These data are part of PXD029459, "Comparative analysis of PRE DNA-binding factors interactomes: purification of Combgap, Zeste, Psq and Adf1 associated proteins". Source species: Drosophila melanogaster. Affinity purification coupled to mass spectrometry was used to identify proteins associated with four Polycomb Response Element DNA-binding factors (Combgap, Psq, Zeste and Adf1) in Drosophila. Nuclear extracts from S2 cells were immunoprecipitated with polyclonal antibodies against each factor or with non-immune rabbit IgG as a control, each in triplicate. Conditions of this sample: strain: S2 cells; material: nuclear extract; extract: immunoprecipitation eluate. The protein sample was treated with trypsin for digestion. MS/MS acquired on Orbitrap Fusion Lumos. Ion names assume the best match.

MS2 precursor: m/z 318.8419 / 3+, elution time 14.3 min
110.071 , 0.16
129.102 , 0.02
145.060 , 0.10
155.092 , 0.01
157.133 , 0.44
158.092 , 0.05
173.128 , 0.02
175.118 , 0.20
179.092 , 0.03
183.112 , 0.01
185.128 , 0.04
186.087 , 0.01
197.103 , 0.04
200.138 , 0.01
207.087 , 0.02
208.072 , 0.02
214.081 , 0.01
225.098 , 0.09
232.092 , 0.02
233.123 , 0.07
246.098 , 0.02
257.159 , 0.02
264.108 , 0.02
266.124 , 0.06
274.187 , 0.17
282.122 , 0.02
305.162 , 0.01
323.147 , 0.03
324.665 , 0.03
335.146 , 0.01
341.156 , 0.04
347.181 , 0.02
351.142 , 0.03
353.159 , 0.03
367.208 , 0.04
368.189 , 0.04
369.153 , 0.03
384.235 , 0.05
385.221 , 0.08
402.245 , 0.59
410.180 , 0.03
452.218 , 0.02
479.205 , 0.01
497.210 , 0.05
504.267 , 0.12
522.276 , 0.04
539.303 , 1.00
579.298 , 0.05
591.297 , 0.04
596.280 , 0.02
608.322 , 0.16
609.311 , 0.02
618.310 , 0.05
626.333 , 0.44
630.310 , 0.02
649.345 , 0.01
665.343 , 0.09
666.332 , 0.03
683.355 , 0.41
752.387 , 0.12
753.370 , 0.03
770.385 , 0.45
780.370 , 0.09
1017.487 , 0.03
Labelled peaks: 175.118 = y1 +R; 274.187 = y2 +V; 402.245 = y3 +Q; 539.303 = y4 +H; 626.333 = y5 +S; 683.355 = y6 +G; 770.385 = y7 +S; 185.128 = b2 +AL; 158.092 = y1-NH3; 257.159 = y2-NH3; 384.235 = y3-H2O; 385.221 = y3-NH3; 522.276 = y4-NH3; 608.322 = y5-H2O; 609.311 = y5-NH3; 665.343 = y6-H2O; 666.332 = y6-NH3; 157.133 = a2; 145.060 = internal-SG; 197.103 = internal-SH-CO; 207.087 = internal-SH-H2O; 214.081 = internal-SGS-H2O; 225.098 = internal-SH; 232.092 = internal-SGS; 266.124 = internal-HQ; 335.146 = internal-SHQ-H2O; 353.159 = internal-SHQ; 369.153 = internal-SGSH; 410.180 = internal-GSHQ; 110.071 = H immonium
Interpretation: ALSGSHQVR
Confidence: high, 99%
Alternatives: n/a
PTMs: none
Theoretical neutral mass: 953.5043 Da
Explained intensity: 81%
Backbone bonds with an ion: 7 of 8
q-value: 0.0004
Residues whose order the peaks leave open: A1-L2